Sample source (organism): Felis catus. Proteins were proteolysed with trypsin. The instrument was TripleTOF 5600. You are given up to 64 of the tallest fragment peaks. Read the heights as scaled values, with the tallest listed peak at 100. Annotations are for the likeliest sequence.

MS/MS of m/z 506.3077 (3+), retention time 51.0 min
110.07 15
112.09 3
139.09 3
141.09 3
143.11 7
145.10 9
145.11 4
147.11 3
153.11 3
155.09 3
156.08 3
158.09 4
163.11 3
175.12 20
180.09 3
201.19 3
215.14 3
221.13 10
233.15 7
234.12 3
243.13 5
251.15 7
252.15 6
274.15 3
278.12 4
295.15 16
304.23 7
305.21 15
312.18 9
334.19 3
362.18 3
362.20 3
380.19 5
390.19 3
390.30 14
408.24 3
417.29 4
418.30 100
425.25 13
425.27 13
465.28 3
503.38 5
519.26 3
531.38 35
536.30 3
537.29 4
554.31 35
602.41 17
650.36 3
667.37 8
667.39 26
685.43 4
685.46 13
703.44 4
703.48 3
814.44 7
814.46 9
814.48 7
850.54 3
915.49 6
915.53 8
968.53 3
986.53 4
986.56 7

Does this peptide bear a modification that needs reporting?
Yes. To report: an iTRAQ 8-plex tag on the N-terminus.

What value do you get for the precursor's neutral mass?
1515.901 Da. Working: subtract the proton mass 1.00728 from the m/z, then multiply by 3.

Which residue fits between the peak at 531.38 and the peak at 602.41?
The match is alanine (A): gap 71.03, residue mass 71.04.

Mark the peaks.
110.07 = imm(H), 112.09 = imm(R-NH3), 158.09 = y(1)-NH3, 175.12 = y(1), 243.13 = internal LE, 251.15 = internal LH, 295.15 = y(2)-NH3, 312.18 = y(2), 334.19 = y(5)²⁺, 362.18 = internal ELH-H2O, 362.20 = internal TFL, 380.19 = internal ELH, 390.30 = a(1), 408.24 = y(3)-NH3, 418.30 = b(1), 503.38 = a(2), 531.38 = b(2), 536.30 = y(4)-H2O, 537.29 = y(4)-NH3, 554.31 = y(4), 602.41 = b(3), 650.36 = y(5)-NH3, 667.39 = y(5), 685.46 = b(4)-H2O, 703.48 = b(4), 814.46 = y(6), 850.54 = b(5), 915.49 = y(7), 968.53 = y(8)-H2O, 986.53 = y(8)

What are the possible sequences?
1. [+304.2054]-LIATFLELHR: high

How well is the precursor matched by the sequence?
The computed m/z is 506.3099; the error is therefore -4.4 ppm.